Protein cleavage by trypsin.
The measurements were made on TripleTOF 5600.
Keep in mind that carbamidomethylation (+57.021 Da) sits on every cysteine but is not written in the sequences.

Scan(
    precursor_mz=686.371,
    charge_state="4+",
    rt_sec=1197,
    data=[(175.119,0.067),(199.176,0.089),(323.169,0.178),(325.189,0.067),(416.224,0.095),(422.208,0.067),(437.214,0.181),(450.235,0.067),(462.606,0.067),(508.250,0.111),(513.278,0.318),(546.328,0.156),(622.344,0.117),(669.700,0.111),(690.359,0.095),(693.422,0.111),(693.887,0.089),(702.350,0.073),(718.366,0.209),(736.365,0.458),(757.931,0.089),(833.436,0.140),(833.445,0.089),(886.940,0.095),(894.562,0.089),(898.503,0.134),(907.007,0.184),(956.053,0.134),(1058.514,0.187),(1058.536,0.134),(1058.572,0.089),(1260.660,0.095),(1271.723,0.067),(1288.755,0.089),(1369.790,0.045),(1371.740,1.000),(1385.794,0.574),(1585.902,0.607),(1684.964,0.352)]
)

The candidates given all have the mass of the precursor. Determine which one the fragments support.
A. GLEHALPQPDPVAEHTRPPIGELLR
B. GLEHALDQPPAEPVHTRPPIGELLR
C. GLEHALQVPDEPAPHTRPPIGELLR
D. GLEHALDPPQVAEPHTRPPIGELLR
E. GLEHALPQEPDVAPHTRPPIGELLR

Candidate D, GLEHALDPPQVAEPHTRPPIGELLR.

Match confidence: almost certain
Fragment annotation: 175.12 y(1), 323.17 PPQ internal, 325.19 PQV internal, 437.21 b(4), 462.61 y(12) 3+, 508.25 b(5), 669.70 y(18) 3+, 693.42 y(12) 2+, 718.37 b(7)-H2O, 736.37 b(7), 757.93 y(13) 2+, 833.44 b(8), 894.56 y(8), 898.50 y(16)-NH3 2+, 907.01 y(16) 2+, 1058.54 b(10), 1271.72 y(11)-NH3, 1288.76 y(11), 1371.74 p 2+, 1385.79 y(12), 1585.90 y(14), 1684.96 y(15)